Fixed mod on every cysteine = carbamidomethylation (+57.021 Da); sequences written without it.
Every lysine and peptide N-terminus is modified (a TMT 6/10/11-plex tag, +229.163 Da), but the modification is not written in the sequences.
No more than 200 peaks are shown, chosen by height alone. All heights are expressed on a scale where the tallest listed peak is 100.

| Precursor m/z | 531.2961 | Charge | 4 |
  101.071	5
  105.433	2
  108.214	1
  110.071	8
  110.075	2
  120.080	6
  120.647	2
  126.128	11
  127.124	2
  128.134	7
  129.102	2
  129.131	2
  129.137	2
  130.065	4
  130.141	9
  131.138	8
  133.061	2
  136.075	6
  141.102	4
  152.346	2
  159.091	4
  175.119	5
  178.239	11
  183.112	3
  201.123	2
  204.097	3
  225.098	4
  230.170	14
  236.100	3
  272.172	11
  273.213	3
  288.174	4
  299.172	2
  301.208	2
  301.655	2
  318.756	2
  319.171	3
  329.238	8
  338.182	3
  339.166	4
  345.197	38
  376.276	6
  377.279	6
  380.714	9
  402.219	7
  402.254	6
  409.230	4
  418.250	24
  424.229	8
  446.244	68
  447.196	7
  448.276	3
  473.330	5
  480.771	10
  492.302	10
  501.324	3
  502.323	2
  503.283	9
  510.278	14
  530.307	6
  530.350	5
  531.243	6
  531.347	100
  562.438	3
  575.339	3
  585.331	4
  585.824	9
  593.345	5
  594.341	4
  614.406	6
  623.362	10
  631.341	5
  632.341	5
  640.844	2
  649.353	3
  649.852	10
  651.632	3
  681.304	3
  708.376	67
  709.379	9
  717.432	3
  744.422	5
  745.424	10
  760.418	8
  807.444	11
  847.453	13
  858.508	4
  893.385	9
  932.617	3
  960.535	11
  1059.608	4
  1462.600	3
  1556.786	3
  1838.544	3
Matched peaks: 175.119 y1+; 272.172 y2+; 409.230 y3+; 510.278 y4+; 623.362 y5+; 760.418 y6+; 380.714 y6++; 847.453 y7+; 424.229 y7++; 960.535 y8+; 480.771 y8++; 1059.608 y9+; 594.341 y10++; 329.238 b1+; 492.302 b2+; 593.345 b3+; 708.376 b4+; 807.444 b5+; 585.331 y10-H2O++; 585.824 y10-NH3++; 649.353 y11-H2O++; 649.852 y11-NH3++; 575.339 b3-H2O+; 183.112 int. LS-H2O; 201.123 int. LS; 225.098 int. SH; 338.182 int. LSH; 101.071 imm Q; 110.071 imm H; 136.075 imm Y; 230.170 tag ion; 126.128 tag reporter; 127.124 tag reporter; 128.134 tag reporter; 129.131 tag reporter; 129.137 tag reporter; 130.141 tag reporter; 131.138 tag reporter; 709.379 b4+ 13C
Proposed sequence: VYTDVQQVLSHLTHPR, almost certain, 99%
Modifications: only the fixed ones
Elemental formula: C92[13C]4H153N26[15N]O27
Precursor mass error: +0.9 ppm
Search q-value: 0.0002
Protein match: Tubulin--tyrosine ligase-like protein 12 SET-like domain-containing protein (TTLL12, A0ABI7ZRJ5)
Position in protein: 308-323
Organism: Felis catus
Residues whose order the peaks leave open: none

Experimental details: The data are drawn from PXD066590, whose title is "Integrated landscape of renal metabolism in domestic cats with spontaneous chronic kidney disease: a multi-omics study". Sample origin: Felis catus. Recorded for this sample: material: kidney medulla. Digestion enzyme: trypsin. Acquisition was done on Orbitrap Fusion Lumos.